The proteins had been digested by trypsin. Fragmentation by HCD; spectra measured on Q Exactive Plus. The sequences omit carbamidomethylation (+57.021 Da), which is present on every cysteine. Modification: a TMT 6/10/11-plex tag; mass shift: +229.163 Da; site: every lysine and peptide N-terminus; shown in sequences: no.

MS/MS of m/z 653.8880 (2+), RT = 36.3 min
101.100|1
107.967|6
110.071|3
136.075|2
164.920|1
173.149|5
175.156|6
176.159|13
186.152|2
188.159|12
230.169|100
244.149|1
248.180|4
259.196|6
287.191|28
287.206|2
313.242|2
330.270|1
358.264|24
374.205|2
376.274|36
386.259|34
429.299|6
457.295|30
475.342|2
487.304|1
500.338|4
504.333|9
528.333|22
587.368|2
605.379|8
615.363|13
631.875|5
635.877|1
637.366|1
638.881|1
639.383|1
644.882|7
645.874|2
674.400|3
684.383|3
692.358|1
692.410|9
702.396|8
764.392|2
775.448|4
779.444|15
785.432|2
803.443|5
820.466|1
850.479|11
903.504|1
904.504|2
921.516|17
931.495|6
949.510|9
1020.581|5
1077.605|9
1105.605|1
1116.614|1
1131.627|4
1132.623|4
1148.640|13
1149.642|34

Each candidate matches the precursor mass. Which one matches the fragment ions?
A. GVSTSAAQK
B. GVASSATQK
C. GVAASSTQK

Select C (GVAASSTQK). The counts of b and y ions that match are 8 for A, 12 for B and 16 for C.

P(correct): 0.99
Ions assigned: cleaved tag 230.17, a1 259.20, b1 287.19, a2 358.26, y1 376.27, b2 386.26, a3 429.30, b3 457.30, y2-NH3 487.30, a4 500.34, y2 504.33, b4 528.33, y3-H2O 587.37, y3 605.38, b5 615.36, prec-H2O^2+ 644.88, y4-H2O 674.40, b6-H2O 684.38, y4 692.41, b6 702.40, a7 775.45, y5 779.44, b7-H2O 785.43, b7 803.44, y6 850.48, y7-H2O 903.50, y7 921.52, b8 931.50, y8 1020.58